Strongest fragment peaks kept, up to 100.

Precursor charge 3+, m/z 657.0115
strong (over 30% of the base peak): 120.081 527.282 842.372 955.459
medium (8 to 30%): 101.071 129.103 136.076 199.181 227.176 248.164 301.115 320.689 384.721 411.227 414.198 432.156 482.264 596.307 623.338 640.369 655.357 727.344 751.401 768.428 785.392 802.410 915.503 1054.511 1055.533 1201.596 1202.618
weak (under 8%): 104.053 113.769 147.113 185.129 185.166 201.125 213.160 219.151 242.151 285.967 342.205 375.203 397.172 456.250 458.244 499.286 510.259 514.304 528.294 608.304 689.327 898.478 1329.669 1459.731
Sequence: IIDNAIQFVIDMNAYTK - 99%
Modified residues: none
Chemical formula: C89H141N21O27S
Protein match: Tungsten-containing formylmethanofuran dehydrogenase 2 subunit B (fwdB, Q6LWL8)
Position in protein: 268-284
Taxon: Methanococcus maripaludis
Neutral mass: 1968.013 Da
Residues whose order the peaks leave open: none
Ion assignments: {"101.071": "imm. Q", "104.053": "imm. M", "120.081": "imm. F", "129.103": "y(1)-H2O", "136.076": "imm. Y", "147.113": "y(1)", "185.129": "AI internal", "185.166": "VI-CO internal", "199.181": "a(2)", "213.160": "VI internal", "227.176": "b(2)", "242.151": "IQ internal", "248.164": "y(2)", "301.115": "DNA internal", "342.205": "b(3)", "375.203": "QFV internal", "411.227": "y(3)", "414.198": "IDNA internal", "432.156": "DMNA internal", "456.250": "b(4)", "482.264": "y(4)", "499.286": "a(5)", "510.259": "b(5)-NH3", "527.282": "b(5)", "596.307": "y(5)", "623.338": "b(6)-NH3", "640.369": "b(6)", "727.344": "y(6)", "751.401": "b(7)-NH3", "768.428": "b(7)", "842.372": "y(7)", "898.478": "b(8)-NH3", "915.503": "b(8)", "955.459": "y(8)", "1054.511": "y(9)", "1201.596": "y(10)", "1329.669": "y(11)"}

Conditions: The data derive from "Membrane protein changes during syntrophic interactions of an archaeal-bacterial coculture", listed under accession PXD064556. Organisms in this study: Nitratidesulfovibrio vulgaris str. Hildenborough and Methanococcus maripaludis S2. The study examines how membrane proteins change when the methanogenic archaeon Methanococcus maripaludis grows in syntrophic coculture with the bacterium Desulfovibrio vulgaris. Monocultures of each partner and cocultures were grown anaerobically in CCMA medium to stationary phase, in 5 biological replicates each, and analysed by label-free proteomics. Sample details: treatment: monoculture; material: whole cells; medium: CCMA medium, anaerobic, 37 °C; time: stationary phase. For digestion, trypsin was used. For these measurements the instrument was Orbitrap Exploris 480 and fragmentation was done by HCD.